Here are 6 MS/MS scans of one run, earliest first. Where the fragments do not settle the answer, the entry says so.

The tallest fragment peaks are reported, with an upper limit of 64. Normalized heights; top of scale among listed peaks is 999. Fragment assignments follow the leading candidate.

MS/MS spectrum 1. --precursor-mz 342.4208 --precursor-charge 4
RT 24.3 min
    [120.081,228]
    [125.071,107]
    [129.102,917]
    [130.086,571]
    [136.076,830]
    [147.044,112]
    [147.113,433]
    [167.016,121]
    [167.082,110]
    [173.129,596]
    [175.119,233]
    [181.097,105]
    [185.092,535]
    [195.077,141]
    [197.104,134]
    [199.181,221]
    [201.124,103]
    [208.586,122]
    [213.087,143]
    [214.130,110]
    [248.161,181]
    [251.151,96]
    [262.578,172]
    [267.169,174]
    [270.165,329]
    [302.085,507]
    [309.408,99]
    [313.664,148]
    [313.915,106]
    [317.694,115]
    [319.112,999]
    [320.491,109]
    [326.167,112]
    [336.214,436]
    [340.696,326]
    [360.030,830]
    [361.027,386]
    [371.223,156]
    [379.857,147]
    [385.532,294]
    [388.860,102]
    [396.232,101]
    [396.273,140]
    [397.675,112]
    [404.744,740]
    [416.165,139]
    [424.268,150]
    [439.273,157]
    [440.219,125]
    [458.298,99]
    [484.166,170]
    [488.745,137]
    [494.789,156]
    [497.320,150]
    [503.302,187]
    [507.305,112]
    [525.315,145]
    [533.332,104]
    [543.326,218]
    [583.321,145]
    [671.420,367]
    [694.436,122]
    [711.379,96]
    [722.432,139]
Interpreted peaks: -
Best hit: not identified

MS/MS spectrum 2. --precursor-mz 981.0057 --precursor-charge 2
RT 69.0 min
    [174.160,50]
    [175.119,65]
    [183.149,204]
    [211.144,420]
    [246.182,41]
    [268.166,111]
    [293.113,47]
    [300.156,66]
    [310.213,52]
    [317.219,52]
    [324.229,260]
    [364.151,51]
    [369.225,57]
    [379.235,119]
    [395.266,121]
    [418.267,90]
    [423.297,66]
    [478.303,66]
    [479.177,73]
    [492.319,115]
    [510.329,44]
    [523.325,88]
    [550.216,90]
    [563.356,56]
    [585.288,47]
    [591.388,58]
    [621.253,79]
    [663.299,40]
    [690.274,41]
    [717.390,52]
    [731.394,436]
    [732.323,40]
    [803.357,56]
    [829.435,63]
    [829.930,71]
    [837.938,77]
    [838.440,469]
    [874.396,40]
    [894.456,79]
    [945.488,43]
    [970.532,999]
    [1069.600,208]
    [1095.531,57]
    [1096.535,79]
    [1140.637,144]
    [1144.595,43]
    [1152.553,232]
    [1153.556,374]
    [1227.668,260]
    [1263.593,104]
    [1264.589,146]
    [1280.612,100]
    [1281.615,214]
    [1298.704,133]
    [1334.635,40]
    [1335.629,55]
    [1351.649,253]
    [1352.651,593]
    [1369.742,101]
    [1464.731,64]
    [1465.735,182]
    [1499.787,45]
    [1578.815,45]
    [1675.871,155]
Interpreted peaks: -
Best hit: no peptide assigned
A peptide near this m/z would explain some peaks: VSVPLIAQGNSYPSETAVK (2+), giving y2 246.182, y3 317.219, y4 418.267, y7 731.394, y8 894.456, y10 1095.531, y11 1152.553, y12 1280.612, y13 1351.649, y14 1464.731

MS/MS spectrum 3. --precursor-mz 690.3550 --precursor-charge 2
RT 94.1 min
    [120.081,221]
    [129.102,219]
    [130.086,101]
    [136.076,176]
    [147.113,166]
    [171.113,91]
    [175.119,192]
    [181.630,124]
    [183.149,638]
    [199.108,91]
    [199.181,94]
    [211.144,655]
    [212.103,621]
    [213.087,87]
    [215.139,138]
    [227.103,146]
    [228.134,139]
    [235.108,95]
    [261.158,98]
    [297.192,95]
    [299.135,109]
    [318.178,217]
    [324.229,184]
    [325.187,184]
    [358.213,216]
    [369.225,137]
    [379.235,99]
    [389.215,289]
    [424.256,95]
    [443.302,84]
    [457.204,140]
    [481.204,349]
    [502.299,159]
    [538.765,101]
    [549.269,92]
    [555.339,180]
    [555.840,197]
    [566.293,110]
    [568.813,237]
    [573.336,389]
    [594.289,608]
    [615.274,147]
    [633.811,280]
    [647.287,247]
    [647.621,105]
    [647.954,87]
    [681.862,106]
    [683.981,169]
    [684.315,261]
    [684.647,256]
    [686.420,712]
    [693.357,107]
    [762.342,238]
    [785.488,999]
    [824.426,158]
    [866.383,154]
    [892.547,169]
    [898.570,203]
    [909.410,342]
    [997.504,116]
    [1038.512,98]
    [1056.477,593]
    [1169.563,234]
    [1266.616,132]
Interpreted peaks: -
Best hit: no confident match

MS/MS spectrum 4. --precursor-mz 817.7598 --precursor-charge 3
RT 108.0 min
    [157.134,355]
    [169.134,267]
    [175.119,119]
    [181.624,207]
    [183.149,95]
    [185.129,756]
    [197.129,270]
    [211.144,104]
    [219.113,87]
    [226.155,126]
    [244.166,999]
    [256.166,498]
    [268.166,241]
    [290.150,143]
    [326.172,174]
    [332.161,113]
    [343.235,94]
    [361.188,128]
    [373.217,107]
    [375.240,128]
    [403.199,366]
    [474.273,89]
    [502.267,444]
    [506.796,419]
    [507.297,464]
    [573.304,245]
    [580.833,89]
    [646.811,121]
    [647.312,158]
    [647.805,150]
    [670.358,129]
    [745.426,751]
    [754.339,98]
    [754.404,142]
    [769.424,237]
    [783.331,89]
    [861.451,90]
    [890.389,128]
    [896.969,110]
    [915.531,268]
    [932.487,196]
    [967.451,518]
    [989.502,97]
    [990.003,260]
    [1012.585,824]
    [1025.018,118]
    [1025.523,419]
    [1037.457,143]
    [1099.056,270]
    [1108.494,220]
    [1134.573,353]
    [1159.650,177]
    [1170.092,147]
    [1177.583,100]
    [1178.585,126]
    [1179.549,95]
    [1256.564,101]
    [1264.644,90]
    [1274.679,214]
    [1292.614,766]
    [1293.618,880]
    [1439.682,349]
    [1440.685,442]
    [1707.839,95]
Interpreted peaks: -
Best hit: unknown

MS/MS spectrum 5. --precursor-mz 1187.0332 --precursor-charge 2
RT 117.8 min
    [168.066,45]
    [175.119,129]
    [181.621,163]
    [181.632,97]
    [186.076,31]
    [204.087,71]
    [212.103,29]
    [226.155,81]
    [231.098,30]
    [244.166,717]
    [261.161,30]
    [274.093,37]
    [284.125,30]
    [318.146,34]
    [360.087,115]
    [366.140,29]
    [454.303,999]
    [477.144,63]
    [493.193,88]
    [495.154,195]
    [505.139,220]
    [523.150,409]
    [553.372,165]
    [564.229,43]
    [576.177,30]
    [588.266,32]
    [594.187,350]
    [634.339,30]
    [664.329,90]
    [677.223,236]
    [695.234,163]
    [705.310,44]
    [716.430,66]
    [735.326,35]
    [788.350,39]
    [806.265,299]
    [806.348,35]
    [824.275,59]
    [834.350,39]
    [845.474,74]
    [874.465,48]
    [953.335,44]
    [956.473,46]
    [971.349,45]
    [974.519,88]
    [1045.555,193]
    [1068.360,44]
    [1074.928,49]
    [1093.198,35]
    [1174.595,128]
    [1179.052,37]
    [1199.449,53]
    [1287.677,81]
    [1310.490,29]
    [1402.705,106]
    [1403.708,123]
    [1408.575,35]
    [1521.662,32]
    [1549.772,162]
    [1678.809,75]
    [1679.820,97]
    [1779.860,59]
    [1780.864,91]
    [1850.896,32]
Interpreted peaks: -
Best hit: none found

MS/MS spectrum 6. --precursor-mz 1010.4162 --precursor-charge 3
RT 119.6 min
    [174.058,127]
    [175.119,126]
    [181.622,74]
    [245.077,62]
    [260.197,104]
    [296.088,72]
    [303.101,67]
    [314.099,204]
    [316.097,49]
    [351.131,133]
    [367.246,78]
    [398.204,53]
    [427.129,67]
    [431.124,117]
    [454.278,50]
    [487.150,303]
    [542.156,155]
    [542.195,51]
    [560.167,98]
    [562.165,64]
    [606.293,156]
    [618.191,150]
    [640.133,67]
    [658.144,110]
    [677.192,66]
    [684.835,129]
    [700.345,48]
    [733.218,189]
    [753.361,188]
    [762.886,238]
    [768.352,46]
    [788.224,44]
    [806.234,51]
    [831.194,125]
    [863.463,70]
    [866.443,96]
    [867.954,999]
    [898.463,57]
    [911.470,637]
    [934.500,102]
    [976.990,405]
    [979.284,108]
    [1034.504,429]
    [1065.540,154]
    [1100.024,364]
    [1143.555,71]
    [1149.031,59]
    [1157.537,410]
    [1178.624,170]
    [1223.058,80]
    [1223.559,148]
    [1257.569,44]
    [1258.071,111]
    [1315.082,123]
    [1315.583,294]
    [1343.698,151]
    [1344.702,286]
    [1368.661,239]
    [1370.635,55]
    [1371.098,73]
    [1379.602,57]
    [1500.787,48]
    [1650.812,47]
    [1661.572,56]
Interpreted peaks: -
Best hit: no reliable match
A peptide near this m/z would explain some peaks: QVSDNQLLLQELGSGDGVIMAFDNVLQK (3+), giving y7 863.463, b8 898.463, y8 934.500, y9 1065.540, y10 1178.624, y16 1650.812

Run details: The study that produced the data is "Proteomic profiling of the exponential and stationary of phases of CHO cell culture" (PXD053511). Sampled organism(s): Cricetulus griseus. A non-antibody-producing CHO-K1GS cell line was grown in shake flasks to compare the proteome of exponential and stationary growth phases. Cells were harvested at 96 h (exponential, n = 4 flasks) and at 168 h (stationary, n = 4 flasks) after seeding. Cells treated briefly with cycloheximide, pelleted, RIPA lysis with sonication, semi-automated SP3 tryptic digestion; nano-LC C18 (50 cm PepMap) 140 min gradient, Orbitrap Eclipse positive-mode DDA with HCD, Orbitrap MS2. Recorded for this sample: strain: CHO-K1GS (non-antibody producing); material: cell pellet; medium: CD FortiCHO with 4 mM L-glutamine; treatment: cycloheximide before harvest; dose: 100 µg/ml for 5 min; time: 96 h (exponential phase). Proteins were cut into peptides with trypsin. MS/MS on Orbitrap Eclipse, fragmentation by HCD.